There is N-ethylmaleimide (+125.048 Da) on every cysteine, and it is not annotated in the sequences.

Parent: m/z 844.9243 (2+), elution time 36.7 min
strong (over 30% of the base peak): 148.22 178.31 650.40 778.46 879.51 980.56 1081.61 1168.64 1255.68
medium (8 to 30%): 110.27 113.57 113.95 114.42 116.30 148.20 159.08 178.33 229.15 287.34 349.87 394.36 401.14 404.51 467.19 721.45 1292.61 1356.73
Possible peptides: {"SASSTSSTTTGAPRPAPL": 0.99}
Mods: none
Chemical formula: C69H117N21O28
Calculated mass: 1687.8377 Da
Mass error: -2.2 ppm
Bond coverage: 12 of 17
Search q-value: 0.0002
Measured neutral mass: 1687.834 Da
Peptide ends: one end was not made by the enzyme
Stretches of unproven order: S1-A2, P13-R14, P15-A16, P17-L18
Fragment assignments:
| m/z | ion |
|---|---|
| 159.08 | b2 |
| 229.15 | y2 |
| 650.40 | y6 |
| 721.45 | y7 |
| 778.46 | y8 |
| 879.51 | y9 |
| 980.56 | y10 |
| 1081.61 | y11 |
| 1168.64 | y12 |
| 1255.68 | y13 |
| 1292.61 | b14 |
| 1356.73 | y14 |

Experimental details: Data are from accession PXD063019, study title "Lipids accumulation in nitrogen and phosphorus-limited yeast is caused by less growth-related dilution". Species listed for the study: Yarrowia lipolytica and Rhodotorula toruloides. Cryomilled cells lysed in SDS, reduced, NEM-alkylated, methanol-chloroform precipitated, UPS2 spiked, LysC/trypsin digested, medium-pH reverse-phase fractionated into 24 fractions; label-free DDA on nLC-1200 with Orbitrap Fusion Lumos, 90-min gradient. Enzyme used for proteolysis: trypsin. Fragmentation used: HCD.